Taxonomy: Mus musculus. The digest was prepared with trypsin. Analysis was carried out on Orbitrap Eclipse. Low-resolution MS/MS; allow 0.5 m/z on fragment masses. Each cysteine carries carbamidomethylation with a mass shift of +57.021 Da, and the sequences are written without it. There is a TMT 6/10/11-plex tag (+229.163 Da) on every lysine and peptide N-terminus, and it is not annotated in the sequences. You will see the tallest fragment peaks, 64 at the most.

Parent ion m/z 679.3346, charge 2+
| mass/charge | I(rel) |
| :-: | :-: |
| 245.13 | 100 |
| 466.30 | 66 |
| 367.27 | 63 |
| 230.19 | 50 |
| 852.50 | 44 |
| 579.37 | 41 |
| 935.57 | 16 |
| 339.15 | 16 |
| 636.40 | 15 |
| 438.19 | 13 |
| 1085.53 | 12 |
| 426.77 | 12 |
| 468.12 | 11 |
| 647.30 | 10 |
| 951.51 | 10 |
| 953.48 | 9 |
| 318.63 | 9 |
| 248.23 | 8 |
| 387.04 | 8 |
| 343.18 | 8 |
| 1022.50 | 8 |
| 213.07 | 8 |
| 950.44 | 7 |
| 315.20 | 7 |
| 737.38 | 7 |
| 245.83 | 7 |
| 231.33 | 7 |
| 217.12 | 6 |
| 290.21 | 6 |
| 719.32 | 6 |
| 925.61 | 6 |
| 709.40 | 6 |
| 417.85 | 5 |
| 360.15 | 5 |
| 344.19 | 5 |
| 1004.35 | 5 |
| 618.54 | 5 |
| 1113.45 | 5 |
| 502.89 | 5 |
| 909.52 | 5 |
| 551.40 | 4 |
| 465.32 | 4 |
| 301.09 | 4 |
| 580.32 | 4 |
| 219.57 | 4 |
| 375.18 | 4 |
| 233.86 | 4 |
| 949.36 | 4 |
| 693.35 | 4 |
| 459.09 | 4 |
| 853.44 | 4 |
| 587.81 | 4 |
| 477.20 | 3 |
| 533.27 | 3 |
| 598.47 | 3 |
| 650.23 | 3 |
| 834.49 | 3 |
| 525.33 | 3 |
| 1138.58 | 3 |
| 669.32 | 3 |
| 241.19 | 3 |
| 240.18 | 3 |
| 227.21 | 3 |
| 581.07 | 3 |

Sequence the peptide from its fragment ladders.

Taking the precursor at m/z 679.3346 with its charge of 2+, we get a neutral mass of 1356.655 Da.

b-ion ladder, read starting at the N-terminus, from a single proton (1.007):
b1 367.27: +366.26 = H with the terminal +229.16
b2 466.30: +99.03 = V
b3 579.37: +113.07 = L/I
b4 636.40: +57.03 = G
b5 737.38: +100.98 = T
b6 852.50: +115.12 = D
b7 953.48: +100.98 = T
b8 1113.45: +159.97 = C(+57.02)
Step from the last b ion to MH+ less water: 226.20 = a gap, perhaps E + P, or L/I + L/I

Sequence with mass gaps: HVLGTDTC(226.20 Da). Any L could be I.

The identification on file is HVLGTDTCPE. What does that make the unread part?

- PE: calculated 226.095, observed 226.20
Peptide mass: 1356.655 Da (calculated).

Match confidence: almost certain, 99%
Assigned peaks:
245.13	y2
339.15	a1
367.27	b1
387.04	y3-H2O
426.77	b6^2
438.19	a2
466.30	b2
551.40	a3
579.37	b3
580.32	b3+i
618.54	b4-H2O
636.40	b4
737.38	b5
834.49	b6-H2O
852.50	b6
853.44	b6+i
935.57	b7-H2O
953.48	b7
1085.53	a8
1113.45	b8